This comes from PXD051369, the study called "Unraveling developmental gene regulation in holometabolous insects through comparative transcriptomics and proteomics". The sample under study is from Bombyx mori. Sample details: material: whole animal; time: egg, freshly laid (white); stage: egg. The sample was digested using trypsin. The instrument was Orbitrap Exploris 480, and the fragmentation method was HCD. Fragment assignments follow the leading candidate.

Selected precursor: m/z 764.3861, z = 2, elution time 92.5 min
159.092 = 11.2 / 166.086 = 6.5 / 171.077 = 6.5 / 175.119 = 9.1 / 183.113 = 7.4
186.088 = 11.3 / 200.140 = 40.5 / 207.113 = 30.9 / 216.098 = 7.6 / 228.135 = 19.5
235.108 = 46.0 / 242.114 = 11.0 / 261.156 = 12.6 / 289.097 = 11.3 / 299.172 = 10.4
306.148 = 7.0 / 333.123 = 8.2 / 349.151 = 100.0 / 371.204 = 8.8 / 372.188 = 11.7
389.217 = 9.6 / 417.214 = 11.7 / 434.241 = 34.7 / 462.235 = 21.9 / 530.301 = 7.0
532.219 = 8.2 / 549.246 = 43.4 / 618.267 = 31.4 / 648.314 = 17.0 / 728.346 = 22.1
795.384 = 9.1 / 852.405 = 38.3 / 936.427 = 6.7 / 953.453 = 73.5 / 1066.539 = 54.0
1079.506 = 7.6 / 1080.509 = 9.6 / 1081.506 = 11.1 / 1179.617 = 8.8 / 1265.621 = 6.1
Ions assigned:
349.15	b3
953.45	y8
1066.54	y9
235.11	b2
549.25	y4
200.14	int. NI-CO
852.41	y7
434.24	a4
207.11	a2
462.24	b4
228.14	int. NI
648.31	y5
261.16	y2
372.19	y3-NH3
289.10	int. C[Carbamidomethyl]Q
186.09	int. AN
299.17	int. ANI
389.22	y3
795.38	y6
371.20	y3-H2O
1179.62	y10
532.22	y4-NH3
936.43	y8-NH3
Assignment: YANIITGFVC[Carbamidomethyl]QNK
Certainty: very strong, 99%
Alternatives: none found
Mods: carbamidomethylation on C10
Mass error: +1.6 ppm
Intensity explained: 78%
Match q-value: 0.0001
Protein's organism: Bombyx mori
Measured neutral mass: 1526.758 Da